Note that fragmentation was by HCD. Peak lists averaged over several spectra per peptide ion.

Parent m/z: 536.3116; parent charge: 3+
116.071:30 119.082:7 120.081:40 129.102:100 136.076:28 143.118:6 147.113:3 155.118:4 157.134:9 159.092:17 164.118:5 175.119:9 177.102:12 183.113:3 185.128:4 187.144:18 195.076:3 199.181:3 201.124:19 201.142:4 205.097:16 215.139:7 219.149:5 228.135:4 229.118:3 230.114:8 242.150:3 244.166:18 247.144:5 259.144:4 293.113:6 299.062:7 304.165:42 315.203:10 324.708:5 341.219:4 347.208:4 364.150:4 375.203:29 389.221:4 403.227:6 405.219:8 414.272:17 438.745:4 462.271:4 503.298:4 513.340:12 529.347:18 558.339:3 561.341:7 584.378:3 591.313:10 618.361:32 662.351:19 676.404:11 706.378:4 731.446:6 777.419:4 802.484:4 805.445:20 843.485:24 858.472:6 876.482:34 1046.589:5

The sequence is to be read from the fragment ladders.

The precursor appears at m/z 536.3116 with charge 3+; its neutral mass is 1605.913 Da.

y ions, from the C-terminus, starting at water plus a proton (19.018):
y1 116.071: +97.053 = P
y2 244.166: +128.095 = K
y3 315.203: +71.037 = A
y5 561.341: +246.138 = a gap that could be F + V
y6 618.361: +57.020 = G
y7 731.446: +113.085 = L/I
y8 802.484: +71.038 = A
Whole peptide (MH+) minus the last y ion: 804.44 = an unresolved gap

With a proton (1.007) as the starting point, the b ladder from the N-terminus reads:
b2 215.139: +214.132 = a gap that could be L/I + T
b4 414.272: +199.133 = a gap that could be A + K
b5 513.340: +99.068 = V
b6 676.404: +163.064 = Y
b7 805.445: +129.041 = E
b8 876.482: +71.037 = A
b10 1046.589: +170.107 = a gap that could be A + V, or G + L/I

Result: (214.132 Da)(199.133 Da)VYEALG(246.138 Da)AKP, incomplete where a mass is shown. Any L could be I.

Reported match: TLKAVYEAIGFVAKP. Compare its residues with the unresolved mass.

Gap 214.132 -> TL (214.132)
Gap 199.133 -> KA (199.132)
Gap 246.138 -> FV (246.137)
Calculated mass 1605.913 Da; observed 1605.913 Da.

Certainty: almost certain, 99%
Ions assigned: internal GFV = 304.17; immonium F = 120.08; b8+ = 876.48; y6+ = 618.36; y1+ = 116.07; internal GFVA = 375.20; immonium Y = 136.08; b7+ = 805.45; a2+ = 187.14; y2+ = 244.17; b4+ = 414.27; internal GF = 205.10; b5+ = 513.34; internal GF-CO = 177.10; b6+ = 676.40; y3+ = 315.20; internal AI-CO = 157.13; y5+ = 561.34; b2+ = 215.14; b7++ = 403.23; y7+ = 731.45; internal YE = 293.11; b8-H2O+ = 858.47; b10+ = 1046.59; internal FV-CO = 219.15; internal FV = 247.14; internal AIGF = 389.22; internal YEA = 364.15; internal KAVY = 462.27; y8+ = 802.48; b8++ = 438.75; internal AI = 185.13; internal AIG = 242.15